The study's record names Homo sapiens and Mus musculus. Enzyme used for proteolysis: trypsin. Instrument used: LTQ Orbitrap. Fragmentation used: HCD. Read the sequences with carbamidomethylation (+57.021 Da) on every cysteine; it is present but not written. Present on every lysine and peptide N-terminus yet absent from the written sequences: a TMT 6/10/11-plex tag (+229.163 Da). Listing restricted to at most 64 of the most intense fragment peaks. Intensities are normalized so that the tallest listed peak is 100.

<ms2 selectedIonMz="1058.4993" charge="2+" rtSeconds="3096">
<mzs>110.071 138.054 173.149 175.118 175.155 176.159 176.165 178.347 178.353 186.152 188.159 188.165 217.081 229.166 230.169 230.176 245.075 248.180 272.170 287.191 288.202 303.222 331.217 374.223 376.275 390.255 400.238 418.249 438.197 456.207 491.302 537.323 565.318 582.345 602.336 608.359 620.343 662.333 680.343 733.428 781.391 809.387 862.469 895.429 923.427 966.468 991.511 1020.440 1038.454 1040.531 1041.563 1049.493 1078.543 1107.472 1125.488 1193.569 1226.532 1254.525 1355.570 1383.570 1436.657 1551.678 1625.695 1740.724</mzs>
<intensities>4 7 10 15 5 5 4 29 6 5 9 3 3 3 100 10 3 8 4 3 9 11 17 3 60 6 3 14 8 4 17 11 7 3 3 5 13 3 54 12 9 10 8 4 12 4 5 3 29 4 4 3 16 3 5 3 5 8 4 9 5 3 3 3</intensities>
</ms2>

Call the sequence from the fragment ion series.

Precursor: m/z 1058.4993; charge: 2+; neutral mass: 2114.984 Da.

y ladder as read from the C-terminus, with water plus a proton (19.018) as the base:
y1 376.275: +357.257 = K(+229.16)
y2 491.302: +115.027 = D
y3 620.343: +129.041 = E
y4 733.428: +113.085 = L/I
y5 862.469: +129.041 = E
y6 991.511: +129.042 = E
y7 1078.543: +87.032 = S
y8 1193.569: +115.026 = D
y10 1436.657: +243.088 = possibly D + Q, or E + N, or G + W (order not shown)
y11 1551.678: +115.021 = D
Interval from the last y ion to the full peptide (MH+): 564.31 = residues left unassigned

Stepping through the b ions from the N-terminus, beginning from a proton (1.007):
b1 331.217: +330.210 = T with the terminal +229.16
b2 418.249: +87.032 = S
b3 565.318: +147.069 = F
b4 680.343: +115.025 = D
b5 809.387: +129.044 = E
b6 923.427: +114.040 = N
b7 1038.454: +115.027 = D
b8 1125.488: +87.034 = S
b9 1254.525: +129.037 = E
b10 1383.570: +129.045 = E
b12 1625.695: +242.125 = possibly E + L/I (order not shown)
b13 1740.724: +115.029 = D
Beyond the last b ion, up to the whole peptide (MH+, less water): 357.26 = K(+229.16)

matched_peptide = TSFDENDSEELEDK; calculated_mass = 2114.990 Da. Note that the steps do not separate L from I.

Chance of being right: 0.99
Peak identities: 217.081 SE internal | 230.169 cleaved tag | 245.075 DE internal | 303.222 a1 | 331.217 b1 | 376.275 y1 | 390.255 a2 | 400.238 b2-H2O | 418.249 b2 | 491.302 y2 | 537.323 a3 | 565.318 b3 | 602.336 y3-H2O | 620.343 y3 | 662.333 b4-H2O | 680.343 b4 | 733.428 y4 | 781.391 a5 | 809.387 b5 | 862.469 y5 | 895.429 a6 | 923.427 b6 | 991.511 y6 | 1020.440 b7-H2O | 1038.454 b7 | 1049.493 p-H2O++ | 1078.543 y7 | 1107.472 b8-H2O | 1125.488 b8 | 1193.569 y8 | 1226.532 a9 | 1254.525 b9 | 1355.570 a10 | 1383.570 b10 | 1436.657 y10 | 1551.678 y11 | 1625.695 b12 | 1740.724 b13